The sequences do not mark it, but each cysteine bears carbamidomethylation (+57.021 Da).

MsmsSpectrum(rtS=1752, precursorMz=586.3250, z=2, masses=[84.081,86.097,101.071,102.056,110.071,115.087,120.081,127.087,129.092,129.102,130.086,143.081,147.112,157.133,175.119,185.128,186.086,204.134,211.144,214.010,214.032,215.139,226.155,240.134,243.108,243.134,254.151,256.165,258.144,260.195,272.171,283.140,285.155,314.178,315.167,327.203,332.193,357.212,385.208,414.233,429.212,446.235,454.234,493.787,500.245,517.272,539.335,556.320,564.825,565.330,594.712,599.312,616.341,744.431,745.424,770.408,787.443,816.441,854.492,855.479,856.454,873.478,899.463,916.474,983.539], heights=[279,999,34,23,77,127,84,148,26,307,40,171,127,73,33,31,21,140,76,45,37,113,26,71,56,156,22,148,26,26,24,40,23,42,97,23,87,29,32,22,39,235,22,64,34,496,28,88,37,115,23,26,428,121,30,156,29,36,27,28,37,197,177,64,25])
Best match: AAIEK(carb)VANQGK (prob. 0.85)
Monoisotopic mass: 1170.6357 Da | Mass error: -0.2 ppm | Matched intensity: 73% | Cleavages seen: 9 of 10 | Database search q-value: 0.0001 | From protein: Phosphoglycerate mutase (DPMN_164016, A0A9D4ESX3) | Location: 239-249 | Measured neutral mass: 1170.635 Da
Peak assignments: 84.081 (Imm-K-NH3); 86.097 (Imm-L/I); 101.071 (Imm-Q); 102.056 (Imm-E); 115.087 (a2); 129.102 (y1-H2O); 130.086 (y1-NH3); 143.081 (b2); 147.112 (y1); 157.133 (internal AI-CO); 185.128 (internal AI); 186.086 (internal AN); 204.134 (y2); 215.139 (internal IE-CO); 243.108 (internal NQ); 243.134 (internal IE); 256.165 (b3); 285.155 (internal VAN); 315.167 (y3-NH3); 332.193 (y3); 357.212 (a4); 385.208 (b4); 414.233 (internal IEK(carb)); 429.212 (y4-NH3); 446.235 (y4); 500.245 (y5-NH3); 517.272 (y5); 599.312 (y6-NH3); 616.341 (y6); 770.408 (y7-NH3); 787.443 (y7); 899.463 (y8-NH3)

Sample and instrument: This one is from Dreissena polymorpha. Cleaved with trypsin. The data come from Q Exactive.